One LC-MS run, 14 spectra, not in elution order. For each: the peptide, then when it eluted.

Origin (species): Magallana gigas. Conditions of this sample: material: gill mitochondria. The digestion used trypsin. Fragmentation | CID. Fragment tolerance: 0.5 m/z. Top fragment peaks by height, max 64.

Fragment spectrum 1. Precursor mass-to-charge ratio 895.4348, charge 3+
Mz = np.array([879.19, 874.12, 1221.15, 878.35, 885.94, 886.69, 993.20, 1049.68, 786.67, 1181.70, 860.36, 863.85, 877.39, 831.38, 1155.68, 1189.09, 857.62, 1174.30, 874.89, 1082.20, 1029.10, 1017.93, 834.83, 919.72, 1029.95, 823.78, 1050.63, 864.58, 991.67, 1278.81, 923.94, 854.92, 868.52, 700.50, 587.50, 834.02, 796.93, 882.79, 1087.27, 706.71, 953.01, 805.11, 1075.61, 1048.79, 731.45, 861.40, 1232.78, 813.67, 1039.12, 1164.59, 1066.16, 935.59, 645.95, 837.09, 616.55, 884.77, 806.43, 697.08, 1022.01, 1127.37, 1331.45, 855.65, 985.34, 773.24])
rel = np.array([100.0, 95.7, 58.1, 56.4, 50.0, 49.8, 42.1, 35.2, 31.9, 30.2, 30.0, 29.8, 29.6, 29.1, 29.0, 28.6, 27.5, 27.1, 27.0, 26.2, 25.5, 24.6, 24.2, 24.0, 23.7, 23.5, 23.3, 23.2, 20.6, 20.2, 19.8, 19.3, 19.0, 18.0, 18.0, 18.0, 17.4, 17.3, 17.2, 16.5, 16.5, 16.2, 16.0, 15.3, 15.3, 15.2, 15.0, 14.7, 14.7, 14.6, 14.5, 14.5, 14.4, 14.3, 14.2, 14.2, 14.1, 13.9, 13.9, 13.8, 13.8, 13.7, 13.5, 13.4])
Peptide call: KADAWKDYQDAAM[+15.9949]VDM[+15.9949]ILETLPK
Est. probability: 0.90
Alternatives: KADAW[+15.9949]KDYQDAAMVDM[+15.9949]ILETLPK (confidence 0.05)
Peak labels, assuming the first:
* 587.50 = y5
* 697.08 = y12^2
* 700.50 = y6 or b6
* 813.67 = y7
* 935.59 = y16^2
* 993.20 = y17^2 or b17^2
* 1049.68 = b18^2
* 1075.61 = y9
* 1164.59 = b20^2
* 1221.15 = b21^2
* 1278.81 = y22^2
Eluted at 72.8 min

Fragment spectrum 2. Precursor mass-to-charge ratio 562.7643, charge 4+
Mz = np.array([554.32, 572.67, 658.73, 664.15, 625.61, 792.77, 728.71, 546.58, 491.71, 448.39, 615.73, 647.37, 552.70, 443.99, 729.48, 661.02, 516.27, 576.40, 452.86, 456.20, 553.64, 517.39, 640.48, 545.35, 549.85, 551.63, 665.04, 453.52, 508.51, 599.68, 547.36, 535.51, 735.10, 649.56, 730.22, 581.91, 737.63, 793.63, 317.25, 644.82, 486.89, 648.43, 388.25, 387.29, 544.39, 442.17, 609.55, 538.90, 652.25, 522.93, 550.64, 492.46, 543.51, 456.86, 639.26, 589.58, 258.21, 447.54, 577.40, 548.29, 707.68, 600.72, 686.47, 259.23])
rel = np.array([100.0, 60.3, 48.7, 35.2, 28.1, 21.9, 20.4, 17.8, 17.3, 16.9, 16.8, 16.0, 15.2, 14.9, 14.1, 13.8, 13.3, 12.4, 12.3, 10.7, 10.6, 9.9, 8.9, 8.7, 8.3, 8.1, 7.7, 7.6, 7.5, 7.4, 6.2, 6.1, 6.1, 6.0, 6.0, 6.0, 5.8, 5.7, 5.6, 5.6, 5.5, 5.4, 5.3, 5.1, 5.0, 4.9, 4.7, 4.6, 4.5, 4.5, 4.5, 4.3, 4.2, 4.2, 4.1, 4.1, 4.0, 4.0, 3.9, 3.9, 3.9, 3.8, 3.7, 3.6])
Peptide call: QFEETRHASEEEKAQMAAR
Est. probability: 0.99
Peak labels:
* 258.21 = b2-H2O
* 317.25 = y3
* 448.39 = y4
* 452.86 = y8^2
* 516.27 = b4-H2O
* 572.67 = y15^3
* 576.40 = y5
* 577.40 = y5+i
* 581.91 = y10^2
* 625.61 = y11^2
* 647.37 = y6
* 648.43 = y6+i
* 658.73 = y17^3
* 661.02 = y12^2
* 664.15 = b11-H2O^2
Eluted at 25.9 min

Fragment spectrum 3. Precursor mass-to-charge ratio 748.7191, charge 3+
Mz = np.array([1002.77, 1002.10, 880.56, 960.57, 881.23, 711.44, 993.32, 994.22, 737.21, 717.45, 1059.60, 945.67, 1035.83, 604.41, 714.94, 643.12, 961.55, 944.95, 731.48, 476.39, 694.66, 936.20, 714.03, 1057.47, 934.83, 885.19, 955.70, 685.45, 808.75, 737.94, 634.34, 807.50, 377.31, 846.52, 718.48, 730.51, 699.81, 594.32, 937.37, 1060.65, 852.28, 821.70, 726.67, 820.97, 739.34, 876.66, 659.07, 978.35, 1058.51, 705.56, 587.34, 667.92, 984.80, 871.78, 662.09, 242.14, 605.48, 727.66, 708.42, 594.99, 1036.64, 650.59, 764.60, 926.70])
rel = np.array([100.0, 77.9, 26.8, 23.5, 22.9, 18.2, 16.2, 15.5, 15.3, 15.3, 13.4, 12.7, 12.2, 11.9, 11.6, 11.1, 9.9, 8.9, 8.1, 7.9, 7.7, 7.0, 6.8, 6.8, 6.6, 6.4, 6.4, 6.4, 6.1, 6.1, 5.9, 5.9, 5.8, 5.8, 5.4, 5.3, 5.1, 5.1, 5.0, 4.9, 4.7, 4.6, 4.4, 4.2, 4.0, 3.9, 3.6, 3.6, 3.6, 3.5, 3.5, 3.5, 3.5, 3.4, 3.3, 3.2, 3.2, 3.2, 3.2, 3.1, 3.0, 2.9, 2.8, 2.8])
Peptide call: LKNEGSDLAEKVNELQVSDR
Est. probability: 0.99
Peak labels:
* 377.31 = y3
* 476.39 = y4
* 604.41 = y5
* 605.48 = y5+i
* 643.12 = b12^2
* 659.07 = y11^2
* 711.44 = y19^3
* 717.45 = y6
* 718.48 = y6+i
* 764.60 = b14^2
* 820.97 = b15^2
* 846.52 = y7
* 880.56 = y16^2
* 885.19 = b16^2
* 944.95 = y17^2
* 960.57 = y8
* 961.55 = y8+i
* 1002.10 = y18^2
* 1035.83 = b19^2
* 1059.60 = y9
* 1060.65 = y9+i
Eluted at 47.6 min

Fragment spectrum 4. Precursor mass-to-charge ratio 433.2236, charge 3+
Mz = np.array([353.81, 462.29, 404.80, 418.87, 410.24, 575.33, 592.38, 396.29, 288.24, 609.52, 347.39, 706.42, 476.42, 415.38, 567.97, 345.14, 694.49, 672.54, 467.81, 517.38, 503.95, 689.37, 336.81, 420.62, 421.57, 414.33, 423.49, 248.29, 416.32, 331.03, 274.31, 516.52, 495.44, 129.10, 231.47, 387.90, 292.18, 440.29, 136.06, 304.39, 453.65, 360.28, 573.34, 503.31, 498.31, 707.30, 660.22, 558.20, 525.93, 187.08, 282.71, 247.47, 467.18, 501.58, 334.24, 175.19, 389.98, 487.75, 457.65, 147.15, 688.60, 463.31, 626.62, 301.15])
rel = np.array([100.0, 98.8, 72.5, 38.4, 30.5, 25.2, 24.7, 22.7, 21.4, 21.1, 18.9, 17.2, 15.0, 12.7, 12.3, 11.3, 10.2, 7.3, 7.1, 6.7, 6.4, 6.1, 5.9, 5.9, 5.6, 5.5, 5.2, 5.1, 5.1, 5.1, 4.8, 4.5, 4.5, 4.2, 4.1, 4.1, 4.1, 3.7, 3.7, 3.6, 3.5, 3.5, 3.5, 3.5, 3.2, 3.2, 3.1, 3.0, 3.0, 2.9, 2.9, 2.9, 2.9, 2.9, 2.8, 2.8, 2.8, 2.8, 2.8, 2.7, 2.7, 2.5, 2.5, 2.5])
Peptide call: YKWNPFDVTK
Est. probability: 0.99
Peak labels:
* 147.15 = y1
* 248.29 = y2
* 292.18 = b2
* 347.39 = y3
* 353.81 = y6^2
* 418.87 = b6^2
* 462.29 = y4
* 463.31 = y4+i
* 476.42 = b7^2
* 567.97 = y9^2
* 575.33 = b4-NH3
* 592.38 = b4
* 609.52 = y5
* 689.37 = b5
* 706.42 = y6
* 707.30 = y6+i
Eluted at 56.0 min

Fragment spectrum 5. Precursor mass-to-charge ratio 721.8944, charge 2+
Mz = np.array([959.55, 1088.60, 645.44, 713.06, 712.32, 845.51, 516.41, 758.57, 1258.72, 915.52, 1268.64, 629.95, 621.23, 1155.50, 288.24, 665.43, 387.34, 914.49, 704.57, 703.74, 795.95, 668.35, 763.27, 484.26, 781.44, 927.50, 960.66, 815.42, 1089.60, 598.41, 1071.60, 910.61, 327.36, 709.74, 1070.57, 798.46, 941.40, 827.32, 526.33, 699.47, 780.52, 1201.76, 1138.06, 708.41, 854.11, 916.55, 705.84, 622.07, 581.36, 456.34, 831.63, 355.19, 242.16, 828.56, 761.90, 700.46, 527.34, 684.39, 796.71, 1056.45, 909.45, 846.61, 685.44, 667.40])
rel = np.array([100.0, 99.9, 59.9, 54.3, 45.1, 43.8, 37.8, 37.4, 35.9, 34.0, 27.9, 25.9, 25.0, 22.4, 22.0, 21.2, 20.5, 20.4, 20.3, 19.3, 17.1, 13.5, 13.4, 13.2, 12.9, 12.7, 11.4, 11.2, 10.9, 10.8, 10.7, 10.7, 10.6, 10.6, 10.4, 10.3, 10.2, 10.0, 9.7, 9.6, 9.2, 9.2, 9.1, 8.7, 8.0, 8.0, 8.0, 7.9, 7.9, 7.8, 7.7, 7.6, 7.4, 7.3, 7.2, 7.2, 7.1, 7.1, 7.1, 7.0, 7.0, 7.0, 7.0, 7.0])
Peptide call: IAGLENSLEEVIR
Est. probability: 0.99
Peak labels:
* 242.16 = b3
* 288.24 = y2
* 327.36 = a4
* 355.19 = b4
* 387.34 = y3
* 456.34 = a5
* 484.26 = b5
* 516.41 = y4
* 581.36 = b6-NH3
* 598.41 = b6
* 629.95 = y11^2
* 645.44 = y5
* 665.43 = y12^2
* 667.40 = b7-H2O
* 668.35 = b7-NH3
* 713.06 = precursor-H2O^2
* 758.57 = y6
* 780.52 = b8-H2O
* 781.44 = b8-NH3
* 798.46 = b8
* 845.51 = y7
* 846.61 = y7+i
* 909.45 = b9-H2O
* 927.50 = b9
* 959.55 = y8
* 960.66 = y8+i
* 1056.45 = b10
* 1070.57 = y9-H2O
* 1071.60 = y9-NH3
* 1088.60 = y9
* 1089.60 = y9+i
* 1155.50 = b11
* 1201.76 = y10
* 1258.72 = y11
* 1268.64 = b12
Eluted at 66.8 min

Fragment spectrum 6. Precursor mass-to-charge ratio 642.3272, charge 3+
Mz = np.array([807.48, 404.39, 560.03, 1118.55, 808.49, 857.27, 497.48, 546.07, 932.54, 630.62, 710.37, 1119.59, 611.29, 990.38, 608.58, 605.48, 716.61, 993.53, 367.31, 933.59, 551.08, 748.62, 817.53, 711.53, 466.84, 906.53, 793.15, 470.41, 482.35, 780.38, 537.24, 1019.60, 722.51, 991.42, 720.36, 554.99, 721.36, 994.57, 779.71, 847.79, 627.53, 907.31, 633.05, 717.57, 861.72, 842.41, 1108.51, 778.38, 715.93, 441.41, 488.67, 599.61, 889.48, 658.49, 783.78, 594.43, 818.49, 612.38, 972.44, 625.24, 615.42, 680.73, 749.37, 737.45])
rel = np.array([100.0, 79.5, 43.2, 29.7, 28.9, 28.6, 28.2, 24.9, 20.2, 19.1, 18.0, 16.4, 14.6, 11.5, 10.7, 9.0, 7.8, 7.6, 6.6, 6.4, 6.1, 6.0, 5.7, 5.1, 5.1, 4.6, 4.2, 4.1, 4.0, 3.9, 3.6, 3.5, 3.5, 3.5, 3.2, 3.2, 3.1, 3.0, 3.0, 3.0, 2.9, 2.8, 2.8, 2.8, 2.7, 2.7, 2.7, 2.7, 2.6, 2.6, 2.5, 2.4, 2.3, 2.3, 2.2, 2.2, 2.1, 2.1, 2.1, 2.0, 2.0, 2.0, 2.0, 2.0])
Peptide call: IVKFEVTDWPVEDYGK
Est. probability: 0.99
Peak labels:
* 367.31 = y3
* 404.39 = y7^2
* 466.84 = b8^2
* 482.35 = y4
* 497.48 = y8^2
* 554.99 = y9^2
* 560.03 = b9^2
* 605.48 = y10^2
* 608.58 = b10^2
* 611.29 = y5
* 612.38 = y5+i
* 710.37 = y6
* 711.53 = y6+i
* 716.61 = b6
* 717.57 = b6+i
* 722.51 = b12^2
* 807.48 = y7
* 808.49 = y7+i
* 817.53 = b7
* 818.49 = b7+i
* 857.27 = y14^2
* 906.53 = y15^2
* 932.54 = b8
* 933.59 = b8+i
* 993.53 = y8
* 994.57 = y8+i
* 1108.51 = y9
* 1118.55 = b9
* 1119.59 = b9+i
Eluted at 65.4 min

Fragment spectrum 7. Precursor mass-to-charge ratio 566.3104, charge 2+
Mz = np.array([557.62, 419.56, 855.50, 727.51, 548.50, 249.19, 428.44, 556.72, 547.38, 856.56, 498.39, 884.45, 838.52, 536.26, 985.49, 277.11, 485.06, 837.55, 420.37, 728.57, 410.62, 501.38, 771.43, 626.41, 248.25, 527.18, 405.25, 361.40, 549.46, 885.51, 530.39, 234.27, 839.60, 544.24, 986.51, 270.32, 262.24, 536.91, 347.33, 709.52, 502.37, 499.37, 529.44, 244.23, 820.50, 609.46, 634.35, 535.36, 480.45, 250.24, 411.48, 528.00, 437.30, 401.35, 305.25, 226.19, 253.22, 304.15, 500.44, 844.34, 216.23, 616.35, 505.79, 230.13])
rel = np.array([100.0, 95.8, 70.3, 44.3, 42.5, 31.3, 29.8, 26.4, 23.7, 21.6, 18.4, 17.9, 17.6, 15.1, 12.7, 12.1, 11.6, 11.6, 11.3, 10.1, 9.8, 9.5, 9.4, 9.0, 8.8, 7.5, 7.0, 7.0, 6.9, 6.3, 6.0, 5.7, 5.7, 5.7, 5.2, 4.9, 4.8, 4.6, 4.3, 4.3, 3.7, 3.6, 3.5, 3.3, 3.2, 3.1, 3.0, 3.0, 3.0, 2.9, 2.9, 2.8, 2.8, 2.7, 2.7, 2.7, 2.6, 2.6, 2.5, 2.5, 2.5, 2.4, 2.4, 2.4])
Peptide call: YIQTQHLTK
Est. probability: 0.99
Peak labels:
* 230.13 = y2-H2O
* 248.25 = y2
* 249.19 = a2
* 277.11 = b2
* 361.40 = y3
* 405.25 = b3
* 428.44 = y7^2
* 485.06 = y8^2
* 498.39 = y4
* 499.37 = y4+i
* 557.62 = precursor-H2O^2
* 609.46 = y5-NH3
* 616.35 = b5-H2O
* 626.41 = y5
* 634.35 = b5
* 709.52 = y6-H2O
* 727.51 = y6
* 728.57 = y6+i
* 771.43 = b6
* 837.55 = y7-H2O
* 838.52 = y7-NH3
* 839.60 = y7-NH3+i
* 855.50 = y7
* 856.56 = y7+i
* 884.45 = b7
* 885.51 = b7+i
* 985.49 = b8
* 986.51 = b8+i
Eluted at 12.2 min

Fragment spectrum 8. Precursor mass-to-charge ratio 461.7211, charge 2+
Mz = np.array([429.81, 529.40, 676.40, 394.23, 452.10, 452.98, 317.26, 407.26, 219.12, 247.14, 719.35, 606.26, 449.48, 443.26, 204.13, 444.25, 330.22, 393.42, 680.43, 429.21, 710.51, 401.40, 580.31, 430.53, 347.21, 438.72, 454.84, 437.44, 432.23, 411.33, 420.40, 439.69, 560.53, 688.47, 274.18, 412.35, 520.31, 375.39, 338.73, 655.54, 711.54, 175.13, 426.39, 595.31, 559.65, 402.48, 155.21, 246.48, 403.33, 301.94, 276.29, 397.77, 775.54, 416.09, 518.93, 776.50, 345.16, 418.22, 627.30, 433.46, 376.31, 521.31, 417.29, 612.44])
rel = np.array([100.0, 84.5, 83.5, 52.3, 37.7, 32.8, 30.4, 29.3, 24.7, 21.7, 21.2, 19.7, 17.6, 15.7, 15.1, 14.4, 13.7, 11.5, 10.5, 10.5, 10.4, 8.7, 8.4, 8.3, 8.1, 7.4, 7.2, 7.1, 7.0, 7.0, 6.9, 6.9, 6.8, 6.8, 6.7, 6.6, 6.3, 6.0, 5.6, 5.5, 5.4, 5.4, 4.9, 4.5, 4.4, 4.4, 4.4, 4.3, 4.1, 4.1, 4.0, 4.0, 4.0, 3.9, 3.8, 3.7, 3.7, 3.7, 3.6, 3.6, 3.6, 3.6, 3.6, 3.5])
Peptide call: M[+15.9949]VM[+15.9949]PDIGK
Est. probability: 0.99
Peak labels:
* 204.13 = y2
* 219.12 = a2
* 247.14 = b2
* 317.26 = y3
* 338.73 = y6^2
* 394.23 = b3
* 432.23 = y4
* 529.40 = y5
* 606.26 = b5
* 676.40 = y6
* 719.35 = b6
* 775.54 = y7
Eluted at 17.9 min

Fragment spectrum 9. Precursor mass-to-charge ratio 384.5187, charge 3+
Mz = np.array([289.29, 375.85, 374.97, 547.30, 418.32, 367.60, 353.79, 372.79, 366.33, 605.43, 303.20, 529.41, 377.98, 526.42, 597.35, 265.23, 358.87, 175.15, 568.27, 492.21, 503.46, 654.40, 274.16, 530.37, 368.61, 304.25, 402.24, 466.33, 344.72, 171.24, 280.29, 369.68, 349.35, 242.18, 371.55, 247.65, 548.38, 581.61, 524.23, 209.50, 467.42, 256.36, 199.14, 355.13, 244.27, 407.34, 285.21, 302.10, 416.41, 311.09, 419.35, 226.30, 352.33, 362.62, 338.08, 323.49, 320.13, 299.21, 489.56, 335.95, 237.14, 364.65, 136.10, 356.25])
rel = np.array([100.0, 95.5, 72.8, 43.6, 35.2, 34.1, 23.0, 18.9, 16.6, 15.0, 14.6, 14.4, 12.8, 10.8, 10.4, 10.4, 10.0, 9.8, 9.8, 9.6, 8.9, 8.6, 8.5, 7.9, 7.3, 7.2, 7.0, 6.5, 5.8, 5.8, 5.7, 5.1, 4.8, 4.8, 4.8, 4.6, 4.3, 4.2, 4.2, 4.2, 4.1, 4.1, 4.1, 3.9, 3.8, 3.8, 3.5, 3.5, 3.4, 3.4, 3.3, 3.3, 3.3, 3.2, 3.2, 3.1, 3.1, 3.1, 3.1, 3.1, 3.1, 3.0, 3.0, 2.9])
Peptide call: YRDGIENER
Est. probability: 0.99
Peak labels:
* 175.15 = y1
* 265.23 = y4-H2O^2
* 274.16 = y4^2
* 303.20 = b5^2 or b2-NH3
* 320.13 = b2
* 358.87 = b6-H2O^2
* 367.60 = b6^2
* 418.32 = y3
* 419.35 = y3+i
* 492.21 = b4
* 547.30 = y4
* 548.38 = y4+i
* 605.43 = b5
Eluted at 10.5 min

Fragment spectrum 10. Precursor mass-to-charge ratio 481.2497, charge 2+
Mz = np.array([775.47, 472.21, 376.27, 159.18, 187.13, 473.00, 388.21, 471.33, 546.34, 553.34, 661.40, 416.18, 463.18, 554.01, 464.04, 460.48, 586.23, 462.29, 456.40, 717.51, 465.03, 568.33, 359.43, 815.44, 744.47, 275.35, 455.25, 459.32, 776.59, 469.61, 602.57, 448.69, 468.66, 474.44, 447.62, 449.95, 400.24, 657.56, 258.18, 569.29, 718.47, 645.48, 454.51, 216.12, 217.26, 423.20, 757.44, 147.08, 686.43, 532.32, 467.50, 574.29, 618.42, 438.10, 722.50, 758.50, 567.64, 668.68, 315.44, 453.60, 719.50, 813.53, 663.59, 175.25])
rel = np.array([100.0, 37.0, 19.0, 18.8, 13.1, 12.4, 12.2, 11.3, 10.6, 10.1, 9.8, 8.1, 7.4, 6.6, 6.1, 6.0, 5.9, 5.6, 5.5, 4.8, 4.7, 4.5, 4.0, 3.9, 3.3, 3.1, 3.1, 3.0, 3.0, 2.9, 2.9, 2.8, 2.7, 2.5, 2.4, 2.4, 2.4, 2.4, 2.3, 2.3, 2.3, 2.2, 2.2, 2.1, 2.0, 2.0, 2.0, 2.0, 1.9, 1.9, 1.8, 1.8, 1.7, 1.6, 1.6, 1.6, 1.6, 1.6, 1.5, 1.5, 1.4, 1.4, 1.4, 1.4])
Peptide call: SVNDGITQK
Est. probability: 0.99
Peak labels:
* 159.18 = a2
* 187.13 = b2
* 258.18 = y2-NH3
* 376.27 = y3
* 388.21 = y7^2 or a4
* 416.18 = b4
* 455.25 = b5-H2O
* 471.33 = y4-H2O
* 472.21 = precursor-H2O^2
* 546.34 = y5
* 568.33 = b6-H2O
* 586.23 = b6
* 661.40 = y6
* 775.47 = y7
* 776.59 = y7+i
* 815.44 = b8
Eluted at 10.4 min

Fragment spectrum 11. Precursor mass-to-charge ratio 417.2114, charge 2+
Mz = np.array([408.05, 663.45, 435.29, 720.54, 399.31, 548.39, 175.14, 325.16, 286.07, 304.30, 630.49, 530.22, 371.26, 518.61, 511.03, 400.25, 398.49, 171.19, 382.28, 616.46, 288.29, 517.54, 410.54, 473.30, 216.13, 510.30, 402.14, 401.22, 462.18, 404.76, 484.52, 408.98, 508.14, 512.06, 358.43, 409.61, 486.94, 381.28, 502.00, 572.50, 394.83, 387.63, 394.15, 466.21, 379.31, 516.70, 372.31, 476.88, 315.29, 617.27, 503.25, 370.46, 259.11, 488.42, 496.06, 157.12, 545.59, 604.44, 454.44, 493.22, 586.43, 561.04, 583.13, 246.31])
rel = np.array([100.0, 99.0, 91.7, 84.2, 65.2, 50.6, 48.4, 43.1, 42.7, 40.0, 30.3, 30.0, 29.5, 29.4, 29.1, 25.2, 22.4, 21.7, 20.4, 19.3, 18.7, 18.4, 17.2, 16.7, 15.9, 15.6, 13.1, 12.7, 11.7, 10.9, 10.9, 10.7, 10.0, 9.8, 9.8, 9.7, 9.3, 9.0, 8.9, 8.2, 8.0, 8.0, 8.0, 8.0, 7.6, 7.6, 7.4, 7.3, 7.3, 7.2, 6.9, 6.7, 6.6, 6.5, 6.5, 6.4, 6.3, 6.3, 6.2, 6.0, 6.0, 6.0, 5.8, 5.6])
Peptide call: LGDLMER
Est. probability: 0.99
Peak labels:
* 157.12 = y1-H2O
* 171.19 = b2
* 175.14 = y1
* 286.07 = b3
* 304.30 = y2
* 381.28 = b4-H2O
* 399.31 = b4
* 408.05 = precursor-H2O^2
* 435.29 = y3
* 530.22 = b5
* 548.39 = y4
* 663.45 = y5
* 720.54 = y6
Eluted at 33.8 min

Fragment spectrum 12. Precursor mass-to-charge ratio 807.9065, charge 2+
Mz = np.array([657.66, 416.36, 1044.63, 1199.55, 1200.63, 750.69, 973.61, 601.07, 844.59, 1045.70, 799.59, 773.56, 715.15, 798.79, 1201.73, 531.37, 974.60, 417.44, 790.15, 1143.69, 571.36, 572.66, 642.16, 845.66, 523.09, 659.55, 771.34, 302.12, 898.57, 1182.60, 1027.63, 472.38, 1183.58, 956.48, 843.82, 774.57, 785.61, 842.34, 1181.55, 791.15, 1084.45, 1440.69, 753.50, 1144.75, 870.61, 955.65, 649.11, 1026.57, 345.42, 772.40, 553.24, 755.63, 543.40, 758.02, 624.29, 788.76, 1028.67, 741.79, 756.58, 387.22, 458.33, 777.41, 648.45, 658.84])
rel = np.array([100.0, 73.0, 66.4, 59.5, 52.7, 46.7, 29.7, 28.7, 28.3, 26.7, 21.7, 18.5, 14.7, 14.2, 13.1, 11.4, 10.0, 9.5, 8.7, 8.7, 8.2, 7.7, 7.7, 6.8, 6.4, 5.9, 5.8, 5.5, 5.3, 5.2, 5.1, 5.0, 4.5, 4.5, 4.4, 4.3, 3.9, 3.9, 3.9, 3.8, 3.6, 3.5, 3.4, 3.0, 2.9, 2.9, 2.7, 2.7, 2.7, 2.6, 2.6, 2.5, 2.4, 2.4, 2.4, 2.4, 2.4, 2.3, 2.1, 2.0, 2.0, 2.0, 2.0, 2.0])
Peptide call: DADIGVAEANKDAGIR
Est. probability: 0.99
Peak labels:
* 302.12 = b3
* 345.42 = y3
* 387.22 = a4
* 416.36 = y4
* 417.44 = y4+i
* 472.38 = b5
* 531.37 = y5
* 543.40 = a6
* 553.24 = b6-H2O
* 571.36 = b6
* 601.07 = y12^2
* 624.29 = b7-H2O
* 657.66 = y13^2
* 659.55 = y6
* 715.15 = y14^2
* 750.69 = y15^2
* 753.50 = b8-H2O
* 771.34 = b8
* 772.40 = b8+i
* 773.56 = y7
* 774.57 = y7+i
* 798.79 = precursor-H2O^2
* 842.34 = b9
* 844.59 = y8
* 845.66 = y8+i
* 955.65 = y9-H2O
* 956.48 = b10
* 973.61 = y9
* 974.60 = y9+i
* 1026.57 = y10-H2O
* 1027.63 = y10-NH3
* 1028.67 = y10-NH3+i
* 1044.63 = y10
* 1045.70 = y10+i
* 1143.69 = y11
* 1144.75 = y11+i
* 1181.55 = b12-H2O
* 1199.55 = b12
* 1440.69 = b15
Eluted at 37.2 min

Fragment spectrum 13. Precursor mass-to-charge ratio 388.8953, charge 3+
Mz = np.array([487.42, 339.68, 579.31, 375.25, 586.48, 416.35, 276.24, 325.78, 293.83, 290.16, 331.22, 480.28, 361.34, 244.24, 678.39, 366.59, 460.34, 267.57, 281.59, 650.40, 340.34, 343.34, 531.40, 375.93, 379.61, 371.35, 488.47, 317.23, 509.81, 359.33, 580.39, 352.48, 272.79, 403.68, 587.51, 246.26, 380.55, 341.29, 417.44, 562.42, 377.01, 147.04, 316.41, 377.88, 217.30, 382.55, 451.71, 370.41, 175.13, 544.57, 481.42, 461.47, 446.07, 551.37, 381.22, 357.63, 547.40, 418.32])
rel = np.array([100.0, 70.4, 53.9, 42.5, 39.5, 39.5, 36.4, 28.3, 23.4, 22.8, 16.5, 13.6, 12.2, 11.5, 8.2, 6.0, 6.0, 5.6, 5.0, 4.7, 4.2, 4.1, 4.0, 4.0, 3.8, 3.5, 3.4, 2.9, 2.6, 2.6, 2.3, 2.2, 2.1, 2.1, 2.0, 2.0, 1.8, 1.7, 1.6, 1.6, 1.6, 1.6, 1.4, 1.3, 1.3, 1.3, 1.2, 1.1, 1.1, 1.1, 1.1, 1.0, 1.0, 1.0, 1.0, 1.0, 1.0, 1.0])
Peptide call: VHDQVVAGLVK
Est. probability: 0.99
Peak labels:
* 244.24 = y5^2
* 290.16 = b5^2
* 293.83 = y6^2
* 339.68 = b6^2
* 343.34 = y7^2
* 359.33 = y3
* 375.25 = b7^2
* 403.68 = b8^2
* 416.35 = y4
* 417.44 = y4+i
* 460.34 = b9^2
* 480.28 = b4
* 481.42 = b4+i
* 487.42 = y5
* 488.47 = y5+i
* 509.81 = b10^2
* 579.31 = b5
* 580.39 = b5+i
* 586.48 = y6
* 587.51 = y6+i
* 678.39 = b6
Eluted at 29.9 min

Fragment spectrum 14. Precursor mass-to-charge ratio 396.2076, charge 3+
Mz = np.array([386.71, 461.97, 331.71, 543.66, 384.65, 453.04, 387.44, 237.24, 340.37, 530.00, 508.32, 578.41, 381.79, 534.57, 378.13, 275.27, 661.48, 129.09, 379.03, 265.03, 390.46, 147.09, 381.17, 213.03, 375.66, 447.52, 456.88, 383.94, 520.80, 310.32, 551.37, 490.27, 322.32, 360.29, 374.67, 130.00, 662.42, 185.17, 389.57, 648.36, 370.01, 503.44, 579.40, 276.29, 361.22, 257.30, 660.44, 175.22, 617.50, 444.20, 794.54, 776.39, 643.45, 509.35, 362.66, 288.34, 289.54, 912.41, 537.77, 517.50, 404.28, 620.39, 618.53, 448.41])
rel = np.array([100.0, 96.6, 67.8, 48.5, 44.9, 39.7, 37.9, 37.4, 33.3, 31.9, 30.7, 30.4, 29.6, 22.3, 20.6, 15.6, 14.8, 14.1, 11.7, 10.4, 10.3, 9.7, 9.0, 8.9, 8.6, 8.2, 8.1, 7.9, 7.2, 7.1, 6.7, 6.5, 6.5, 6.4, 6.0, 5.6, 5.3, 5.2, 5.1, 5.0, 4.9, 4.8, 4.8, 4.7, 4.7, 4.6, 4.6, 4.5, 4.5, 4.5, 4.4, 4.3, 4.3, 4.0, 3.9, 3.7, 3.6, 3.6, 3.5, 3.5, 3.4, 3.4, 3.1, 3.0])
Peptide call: TYKDQFEKK
Est. probability: 0.99
Peak labels:
* 129.09 = y1-H2O
* 147.09 = y1
* 237.24 = a2
* 257.30 = y2-H2O
* 265.03 = b2
* 275.27 = y2
* 340.37 = y5^2
* 390.46 = precursor-H2O^3
* 404.28 = y3
* 456.88 = b7^2
* 461.97 = y7^2
* 490.27 = b4-H2O
* 508.32 = b4
* 509.35 = b4+i
* 520.80 = b8^2
* 534.57 = y8-H2O^2
* 543.66 = y8^2
* 551.37 = y4
* 661.48 = y5-H2O
* 662.42 = y5-H2O+i
* 794.54 = y6
* 912.41 = b7
Eluted at 9.2 min